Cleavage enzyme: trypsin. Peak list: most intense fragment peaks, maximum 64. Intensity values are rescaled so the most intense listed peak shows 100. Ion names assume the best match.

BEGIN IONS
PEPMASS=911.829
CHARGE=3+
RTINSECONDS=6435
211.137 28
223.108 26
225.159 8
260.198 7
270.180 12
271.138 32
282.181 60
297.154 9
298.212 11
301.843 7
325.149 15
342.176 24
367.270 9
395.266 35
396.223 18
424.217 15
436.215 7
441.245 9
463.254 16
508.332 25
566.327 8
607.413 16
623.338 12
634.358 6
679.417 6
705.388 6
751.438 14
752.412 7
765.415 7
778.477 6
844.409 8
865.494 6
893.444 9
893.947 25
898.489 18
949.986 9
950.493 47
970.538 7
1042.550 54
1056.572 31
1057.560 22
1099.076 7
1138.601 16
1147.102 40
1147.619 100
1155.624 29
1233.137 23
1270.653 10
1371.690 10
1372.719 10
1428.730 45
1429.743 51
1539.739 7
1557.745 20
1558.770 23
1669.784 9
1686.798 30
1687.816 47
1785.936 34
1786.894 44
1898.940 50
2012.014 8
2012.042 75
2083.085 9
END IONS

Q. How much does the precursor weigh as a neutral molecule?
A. Applying (m/z − 1.00728) × 3 yields 2732.465 Da.

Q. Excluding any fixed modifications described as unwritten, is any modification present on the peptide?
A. None.

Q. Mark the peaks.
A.
2012.042 → y18
282.181 → PIA internal
1429.743 → y13 iso1
1898.940 → y17
1428.730 → y13
1147.102 → y21++
395.266 → PIAI internal
271.138 → VGN internal
1056.572 → y9
1686.798 → y15
1155.624 → y10
342.176 → AVGN internal
1557.745 → y14
396.223 → NPIA internal
898.489 → y7
1138.601 → y10-NH3
607.413 → PIAILV internal
424.217 → b5-NH3
751.438 → y6
623.338 → y5
270.180 → b3
298.212 → IAI internal
1371.690 → y12
1270.653 → y11
893.444 → y16++
1669.784 → y15-NH3
441.245 → b5
949.986 → y17++
2083.085 → y19
260.198 → y2
1539.739 → y14-H2O
705.388 → b8-NH3
634.358 → b7-NH3

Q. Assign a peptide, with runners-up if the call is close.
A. VAVGNPIAILVEEGTDVSAFKDFTLK
Confidence: 99%
Other possibilities: -

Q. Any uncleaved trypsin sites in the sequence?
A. After K21; 1 in total.

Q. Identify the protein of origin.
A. Acetyltransferase component of pyruvate dehydrogenase complex (SMACR_09047, A0A8S8ZK53), residues 100 to 125.